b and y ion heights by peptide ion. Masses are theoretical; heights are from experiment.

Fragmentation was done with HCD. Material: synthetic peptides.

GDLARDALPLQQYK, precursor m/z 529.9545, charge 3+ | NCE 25
147.11	2	y1
173.06	2	b2
283.65	1	y4^2
286.14	1	b3
310.18	1	y2
314.66	1	b6^2
350.17	12	b7^2
357.18	1	b4
388.72	100	y6^2
406.72	14	b8^2
438.23	3	y3
445.26	2	y7^2
455.24	6	b9^2
511.79	1	b10^2
513.28	2	b5
538.29	1	y9^2
566.29	11	y4
575.81	1	b11^2
616.34	1	y10^2
628.30	4	b6
639.84	1	b12^2
651.86	6	y11^2
679.38	11	y5
699.34	45	b7
708.40	6	y12^2
721.38	1	b13^2
765.92	1	y13^2
776.43	82	y6
812.43	47	b8
889.51	1	y7
909.48	1	b9
1022.56	1	b10

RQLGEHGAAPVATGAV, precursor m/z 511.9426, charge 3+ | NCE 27
118.09	19	y1
189.12	15	y2
246.14	5	y3
347.19	7	y4
361.19	1	b6^2
389.70	2	b7^2
425.22	8	b8^2
460.74	66	b9^2
509.26	20	b10^2
558.80	100	b11^2
584.32	2	b5
594.32	59	b12^2
644.84	9	b13^2
673.35	53	b14^2
708.87	20	b15^2
721.37	3	b6
849.43	5	b8
920.47	24	b9
1116.59	1	b11

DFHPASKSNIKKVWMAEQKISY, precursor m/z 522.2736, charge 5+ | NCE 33
182.08	100	y1
263.10	4	b2
269.11	21	y2
319.68	1	y5^2
382.20	1	y3
400.16	42	b3
484.94	1	b13^3
492.73	2	b9^2
510.29	12	y4
546.96	2	b14^3
549.27	2	b10^2
590.64	3	b15^3
614.32	5	b16^3
638.35	10	y5
677.37	4	b12^2
700.02	2	b18^3
767.39	6	y6
838.43	4	y7

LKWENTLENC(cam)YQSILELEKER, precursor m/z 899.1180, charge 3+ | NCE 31
175.12	15	y1
242.19	53	b2
304.16	9	y2
402.22	3	y6^2
428.27	22	b3
432.26	23	y3
458.76	13	y7^2
515.30	9	y8^2
557.31	13	b4
558.82	12	y9^2
561.30	28	y4
622.85	8	y10^2
644.80	9	b10^2
671.35	7	b5
674.38	32	y5
704.38	8	y11^2
726.33	4	b11^2
772.40	9	b6
784.39	12	y12^2
790.36	6	b12^2
803.43	61	y6
833.88	12	b13^2
841.41	19	y13^2
885.48	11	b7
905.94	22	y14^2
916.51	100	y7
962.48	19	y15^2
1013.00	14	y16^2
1014.53	17	b8
1029.59	29	y8
1070.02	37	y17^2
1116.63	68	y9
1128.57	9	b9
1134.54	26	y18^2
1227.58	71	y19^2
1244.68	33	y10
1288.60	10	b10
1407.75	12	y11
1451.66	7	b11
1567.78	4	y12
1666.75	4	b13
1681.82	7	y13
1810.86	5	y14

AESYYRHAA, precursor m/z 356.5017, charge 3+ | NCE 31
161.09	21	y2
201.09	18	b2
298.15	22	y3
309.16	11	y5^2
390.69	19	y6^2
434.21	13	y7^2
454.25	33	y4
617.32	100	y5
780.38	29	y6
867.41	22	y7

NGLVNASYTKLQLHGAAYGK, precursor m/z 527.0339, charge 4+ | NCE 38
147.11	94	y1
172.07	82	b2
204.13	90	y2
285.16	68	b3
352.18	8	y7^2
367.20	54	y3
438.23	27	y4
498.27	6	b5
509.27	21	y5
512.94	6	y14^3
529.29	26	y10^2
566.29	100	y6
569.30	9	b6
593.34	35	y11^2
643.86	33	y12^2
703.35	75	y7
725.40	18	y13^2
768.91	28	y14^2
804.43	28	y15^2
816.44	42	y8
861.45	9	y16^2
944.49	29	y9
1057.58	54	y10
1185.67	11	y11

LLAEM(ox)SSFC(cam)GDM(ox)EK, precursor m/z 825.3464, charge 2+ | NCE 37
147.11	12	y1
227.18	100	b2
276.16	8	y2
298.21	21	b3
423.19	28	y3
427.26	5	b4
538.22	9	y4
595.24	39	y5
755.27	43	y6
902.34	17	y7
989.37	20	y8
1076.40	26	y9
1223.44	4	y10
1423.52	4	y12